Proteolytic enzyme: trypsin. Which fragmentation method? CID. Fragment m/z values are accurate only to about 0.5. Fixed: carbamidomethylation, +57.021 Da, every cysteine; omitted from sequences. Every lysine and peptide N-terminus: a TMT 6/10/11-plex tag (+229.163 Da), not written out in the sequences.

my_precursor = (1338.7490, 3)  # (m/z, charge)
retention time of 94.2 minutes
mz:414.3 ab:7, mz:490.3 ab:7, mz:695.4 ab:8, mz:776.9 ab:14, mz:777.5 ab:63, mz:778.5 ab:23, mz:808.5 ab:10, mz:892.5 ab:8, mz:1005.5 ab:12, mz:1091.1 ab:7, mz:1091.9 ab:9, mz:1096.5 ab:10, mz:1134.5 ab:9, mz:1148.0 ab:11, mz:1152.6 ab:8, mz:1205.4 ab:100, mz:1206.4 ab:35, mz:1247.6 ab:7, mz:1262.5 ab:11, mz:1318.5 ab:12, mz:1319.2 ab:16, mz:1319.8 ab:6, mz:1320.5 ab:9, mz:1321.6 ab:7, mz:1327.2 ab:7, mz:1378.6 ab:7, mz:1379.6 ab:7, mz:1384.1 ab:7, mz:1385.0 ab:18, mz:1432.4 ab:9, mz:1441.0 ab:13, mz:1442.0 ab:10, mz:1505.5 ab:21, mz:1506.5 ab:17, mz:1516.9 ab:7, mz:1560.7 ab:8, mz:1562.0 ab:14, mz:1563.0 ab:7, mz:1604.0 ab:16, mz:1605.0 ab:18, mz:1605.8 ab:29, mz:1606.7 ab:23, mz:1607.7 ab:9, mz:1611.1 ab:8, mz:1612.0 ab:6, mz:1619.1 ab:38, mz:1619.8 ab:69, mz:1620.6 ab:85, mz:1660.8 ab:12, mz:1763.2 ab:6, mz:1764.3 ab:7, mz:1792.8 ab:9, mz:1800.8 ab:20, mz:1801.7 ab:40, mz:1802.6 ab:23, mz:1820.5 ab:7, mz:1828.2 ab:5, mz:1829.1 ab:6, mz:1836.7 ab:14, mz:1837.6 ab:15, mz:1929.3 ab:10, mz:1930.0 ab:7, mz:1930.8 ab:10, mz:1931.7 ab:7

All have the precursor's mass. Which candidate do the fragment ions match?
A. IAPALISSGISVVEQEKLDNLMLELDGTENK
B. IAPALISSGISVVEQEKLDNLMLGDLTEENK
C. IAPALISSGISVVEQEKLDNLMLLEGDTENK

Choose A, IAPALISSGISVVEQEKLDNLMLELDGTENK.

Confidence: 0.99
Ions assigned:
* 414.3 = b2
* 490.3 = y2
* 695.4 = b5
* 777.5 = y5
* 778.5 = y5 M+1
* 808.5 = b6
* 892.5 = y6
* 1005.5 = y7
* 1091.1 = b17++
* 1096.5 = y15++
* 1134.5 = y8
* 1148.0 = b18++
* 1152.6 = b10
* 1205.4 = b19++
* 1247.6 = y9
* 1262.5 = b20++
* 1319.2 = b21++
* 1378.6 = y10
* 1384.1 = b22++
* 1441.0 = b23++
* 1505.5 = b24++
* 1516.9 = y23++
* 1560.7 = y24++
* 1562.0 = b25++
* 1604.0 = y25++
* 1605.8 = y12
* 1606.7 = y12 M+1
* 1619.8 = b26++
* 1660.8 = y26++
* 1763.2 = b29++
* 1800.8 = y29++
* 1836.7 = y30++